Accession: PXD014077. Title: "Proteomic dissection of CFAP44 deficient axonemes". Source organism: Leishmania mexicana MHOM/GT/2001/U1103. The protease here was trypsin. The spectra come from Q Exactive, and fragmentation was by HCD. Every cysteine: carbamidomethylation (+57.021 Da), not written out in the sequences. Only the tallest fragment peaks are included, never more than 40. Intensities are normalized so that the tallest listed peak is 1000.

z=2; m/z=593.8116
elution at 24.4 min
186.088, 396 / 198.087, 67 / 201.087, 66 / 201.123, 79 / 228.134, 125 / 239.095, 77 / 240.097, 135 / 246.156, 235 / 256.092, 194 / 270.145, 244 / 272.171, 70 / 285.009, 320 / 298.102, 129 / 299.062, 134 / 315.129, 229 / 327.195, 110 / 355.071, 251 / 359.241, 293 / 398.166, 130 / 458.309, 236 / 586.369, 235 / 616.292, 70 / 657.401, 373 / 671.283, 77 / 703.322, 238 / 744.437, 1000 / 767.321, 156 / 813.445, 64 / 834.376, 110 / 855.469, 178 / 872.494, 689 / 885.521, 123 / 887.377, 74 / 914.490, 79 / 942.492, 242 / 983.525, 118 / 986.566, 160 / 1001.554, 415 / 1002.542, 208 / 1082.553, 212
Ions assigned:
- 246.156: y2 +AR
- 359.241: y3 +L
- 458.309: y4 +V
- 586.369: y5 +Q
- 657.401: y6 +A
- 744.437: y7 +S
- 872.494: y8 +Q
- 1001.554: y9 +E
- 186.088: b2 +NA
- 315.129: b3 +E
- 855.469: y8-NH3
- 983.525: y9-H2O
- 298.102: b3-NH3
- 201.087: internal AE
- 228.134: internal QV
Peptide candidates: {"NAEQSAQVLAR": "almost certain, 99%"}
Modified residues: none | Formula: C48H83N17O18 | Theoretical neutral mass: 1185.6102 Da | Matched intensity: 57% | Bond coverage: 8 of 10 | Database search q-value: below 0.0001 | Source protein: Uncharacterized protein (LMXM_06_0990, E9AKX7) | Taxon: Leishmania mexicana | Precursor neutral mass: 1185.609 Da | Order not fixed by the main ion series: N1-A2, A10-R11